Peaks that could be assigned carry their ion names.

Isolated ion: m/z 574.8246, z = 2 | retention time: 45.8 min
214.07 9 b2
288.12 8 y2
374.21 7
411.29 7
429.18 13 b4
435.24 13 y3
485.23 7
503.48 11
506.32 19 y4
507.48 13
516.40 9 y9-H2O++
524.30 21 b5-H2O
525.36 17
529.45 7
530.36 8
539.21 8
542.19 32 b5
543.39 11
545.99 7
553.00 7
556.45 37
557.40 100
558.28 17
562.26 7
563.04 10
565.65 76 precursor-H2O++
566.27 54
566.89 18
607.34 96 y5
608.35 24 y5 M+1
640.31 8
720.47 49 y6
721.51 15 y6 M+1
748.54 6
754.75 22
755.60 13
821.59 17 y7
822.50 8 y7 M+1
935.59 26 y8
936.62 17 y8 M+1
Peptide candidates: {"VNNTITAFIR": "almost certain, 99%"}
Mods: none
Theoretical neutral mass: 1147.6350 Da
Intensity explained: 53%
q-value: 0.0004
Precursor neutral mass: 1147.635 Da
Residues the ladder does not order: V1-N2, I9-R10

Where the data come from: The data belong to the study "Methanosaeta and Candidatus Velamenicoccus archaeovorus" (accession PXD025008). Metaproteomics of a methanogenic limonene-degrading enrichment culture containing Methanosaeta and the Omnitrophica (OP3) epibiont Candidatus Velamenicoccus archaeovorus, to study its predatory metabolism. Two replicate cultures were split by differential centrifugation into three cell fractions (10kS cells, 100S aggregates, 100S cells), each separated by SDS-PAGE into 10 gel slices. Differential ultracentrifugation (10 000 S and 100 S), protein extraction, SDS-PAGE with 10 slices per lane, in-gel trypsin digestion, C18 ZipTip cleanup, Easy-nLC II nano-HPLC with LTQ Orbitrap Velos MS/MS. Experimental condition: run type: fraction series; organism: Methanosaeta and Candidatus Velamenicoccus archaeovorus (enrichment culture); material: cells; medium: methanogenic medium with limonene as carbon source; fraction: gel slice 01. Proteins were proteolysed with trypsin. Recorded with CID fragmentation (instrument: LTQ Orbitrap Velos). Low-resolution MS/MS; allow 0.5 m/z on fragment masses.